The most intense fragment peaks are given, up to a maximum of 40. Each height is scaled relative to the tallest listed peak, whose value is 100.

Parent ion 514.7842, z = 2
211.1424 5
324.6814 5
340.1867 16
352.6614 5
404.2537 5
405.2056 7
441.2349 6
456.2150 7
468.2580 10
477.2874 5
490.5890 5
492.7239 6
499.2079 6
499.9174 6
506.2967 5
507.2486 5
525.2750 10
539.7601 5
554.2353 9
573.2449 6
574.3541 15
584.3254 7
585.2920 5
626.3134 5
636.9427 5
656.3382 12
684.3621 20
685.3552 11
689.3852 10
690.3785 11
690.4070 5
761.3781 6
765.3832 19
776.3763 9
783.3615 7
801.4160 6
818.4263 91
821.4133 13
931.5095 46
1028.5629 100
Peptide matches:
* PIEDVAGTVK	99%
PTMs: none
Theoretical neutral mass: 1027.5550 Da
Mass error: -1.1 ppm
Intensity explained: 57%
Measured neutral mass: 1027.554 Da
Specificity: one end was not made by the enzyme
Order taken from the database: V5-A6, G7-K10
Ions assigned:
m/z 1028.5629: p
m/z 818.4263: y8
m/z 931.5095: y9
m/z 765.3832: b8-18
m/z 340.1867: b3
m/z 574.3541: y6
m/z 689.3852: y7
m/z 211.1424: b2
m/z 404.2537: y4

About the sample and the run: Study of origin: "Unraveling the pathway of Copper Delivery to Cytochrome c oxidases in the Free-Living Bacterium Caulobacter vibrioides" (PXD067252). The biological source of the sample is Caulobacter vibrioides NA1000. Recorded for this sample: strain: NA1000; material: whole cells. Protease used: trypsin. Instrument = timsTOF Pro.